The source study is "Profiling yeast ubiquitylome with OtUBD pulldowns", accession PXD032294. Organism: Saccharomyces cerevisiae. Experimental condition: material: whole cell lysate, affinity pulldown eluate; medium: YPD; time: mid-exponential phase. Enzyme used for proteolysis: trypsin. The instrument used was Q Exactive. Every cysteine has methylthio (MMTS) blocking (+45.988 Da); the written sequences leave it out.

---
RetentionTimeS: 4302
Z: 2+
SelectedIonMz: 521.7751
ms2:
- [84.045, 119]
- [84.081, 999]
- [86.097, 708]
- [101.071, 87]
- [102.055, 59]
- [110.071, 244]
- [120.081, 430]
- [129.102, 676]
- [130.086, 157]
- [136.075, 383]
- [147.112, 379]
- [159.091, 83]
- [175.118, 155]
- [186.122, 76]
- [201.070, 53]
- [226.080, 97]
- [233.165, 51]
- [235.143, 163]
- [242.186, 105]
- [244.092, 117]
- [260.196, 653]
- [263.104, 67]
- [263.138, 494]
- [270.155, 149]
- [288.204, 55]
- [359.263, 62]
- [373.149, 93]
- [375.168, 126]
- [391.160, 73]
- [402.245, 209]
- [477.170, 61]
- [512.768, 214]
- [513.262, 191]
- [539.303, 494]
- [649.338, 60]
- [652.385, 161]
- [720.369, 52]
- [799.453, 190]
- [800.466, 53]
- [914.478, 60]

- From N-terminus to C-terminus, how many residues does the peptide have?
  Residue count: 8.

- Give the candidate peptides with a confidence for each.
  QDFIHNLR (prob. 99%)

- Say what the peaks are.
  84.045 -> imm(Q-NH3), 86.097 -> imm(L/I), 101.071 -> a1, 110.071 -> imm(H), 120.081 -> imm(F), 175.118 -> y1, 226.080 -> b2-H2O, 244.092 -> b2, 263.104 -> DF internal, 270.155 -> y4++, 288.204 -> y2, 373.149 -> b3-H2O, 391.160 -> b3, 402.245 -> y3, 512.768 -> precursor-H2O++, 513.262 -> precursor-NH3++, 539.303 -> y4, 652.385 -> y5, 799.453 -> y6, 914.478 -> y7

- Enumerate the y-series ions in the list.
  y1, y2, y3, y4, y5, y6 and y7.

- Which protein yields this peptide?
  [NU+] prion formation protein 1 (NEW1, Q08972), residues 547 to 554.

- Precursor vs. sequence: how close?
  Compared with the calculated m/z (521.7751), the error amounts to +0.1 ppm.